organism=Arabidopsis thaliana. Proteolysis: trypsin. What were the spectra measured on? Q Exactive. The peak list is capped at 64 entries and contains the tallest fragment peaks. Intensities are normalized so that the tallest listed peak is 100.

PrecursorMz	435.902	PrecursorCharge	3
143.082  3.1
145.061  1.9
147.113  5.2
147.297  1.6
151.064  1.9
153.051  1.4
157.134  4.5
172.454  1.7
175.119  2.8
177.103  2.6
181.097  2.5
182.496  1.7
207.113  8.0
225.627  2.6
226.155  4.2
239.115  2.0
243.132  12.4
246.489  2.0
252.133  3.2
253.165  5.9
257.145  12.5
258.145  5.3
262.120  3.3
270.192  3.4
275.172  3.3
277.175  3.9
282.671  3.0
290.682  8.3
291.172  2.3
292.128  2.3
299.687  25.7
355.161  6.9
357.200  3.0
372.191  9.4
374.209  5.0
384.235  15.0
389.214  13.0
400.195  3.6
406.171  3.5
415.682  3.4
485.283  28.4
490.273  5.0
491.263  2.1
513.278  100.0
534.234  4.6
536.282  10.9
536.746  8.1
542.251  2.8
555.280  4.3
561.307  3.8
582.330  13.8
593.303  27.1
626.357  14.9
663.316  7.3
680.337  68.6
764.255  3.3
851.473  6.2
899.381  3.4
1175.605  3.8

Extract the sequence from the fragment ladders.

A neutral mass of 1304.684 Da follows from the precursor at m/z 435.902 with charge 3+.

y series read C-terminus first; origin at water plus a proton (19.018):
y1 147.113: +128.095 = K
y2 275.172: +128.059 = Q
y3 389.214: +114.042 = N
y4 536.282: +147.068 = F
y5 593.303: +57.021 = G
y6 680.337: +87.034 = S
MH+ - last y ion: 625.35 = a stretch that the mass alone does not identify

The b ions, taken from the N-terminus, build up from a proton (1.007):
b2 270.192: +269.185 = a gap that fits L/I + R (order open)
b3 384.235: +114.043 = N
b4 513.278: +129.043 = E
b5 626.357: +113.079 = L/I

Sequence with mass gaps: {269.185}NELSGFNQK. Mass does not tell L from I, so L stands for either.

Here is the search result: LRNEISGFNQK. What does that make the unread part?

269.185 Da is LR, whose residues add up to 269.185.
The whole peptide comes to 1304.684 Da, against 1304.684 measured.

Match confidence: confident, 99%
Peak assignments: 145.06: SG internal; 147.11: y1; 243.13: EI internal; 253.17: b2-NH3; 257.15: b4^2; 258.15: y2-NH3; 262.12: FN internal; 270.19: b2; 275.17: y2; 292.13: SGF internal; 357.20: b6^2; 372.19: y3-NH3; 384.24: b3; 389.21: y3; 400.20: RNE internal; 406.17: SGFN internal; 485.28: a4; 513.28: b4; 536.28: y4; 593.30: y5; 626.36: b5; 663.32: y6-NH3; 680.34: y6